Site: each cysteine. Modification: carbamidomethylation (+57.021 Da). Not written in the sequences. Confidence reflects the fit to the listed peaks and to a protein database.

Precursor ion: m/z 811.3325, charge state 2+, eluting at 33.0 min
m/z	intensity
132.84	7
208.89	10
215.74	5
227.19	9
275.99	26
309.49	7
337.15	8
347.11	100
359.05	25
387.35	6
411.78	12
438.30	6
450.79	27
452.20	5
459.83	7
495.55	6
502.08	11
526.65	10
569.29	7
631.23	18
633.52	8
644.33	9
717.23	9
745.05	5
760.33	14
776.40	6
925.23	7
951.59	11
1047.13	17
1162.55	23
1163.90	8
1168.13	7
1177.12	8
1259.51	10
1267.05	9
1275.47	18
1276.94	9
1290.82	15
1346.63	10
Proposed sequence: CDAIDQCQEPETR [99%]
Theoretical neutral mass: 1620.6508 Da
Error: -0.2 ppm
Share of listed intensity explained: 45%
Cleavages seen: 6 of 12
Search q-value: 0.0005
Source protein: Fibronectin (fn1a, B0S602)
Residues: 552-564
Neutral mass: 1620.650 Da
Interpreted peaks: {"a1": 132.84, "b2 or y2": 275.99, "b3": 347.11, "y4": 502.08, "y5": 631.23, "y8": 1047.13, "y9": 1162.55, "y10": 1275.47, "y11": 1346.63}

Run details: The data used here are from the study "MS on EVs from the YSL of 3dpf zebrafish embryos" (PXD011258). Taxonomy: Danio rerio. Protease: trypsin. Spectra from LTQ Orbitrap, fragmentation method HCD. The fragment scans are low resolution (about ±0.5 m/z).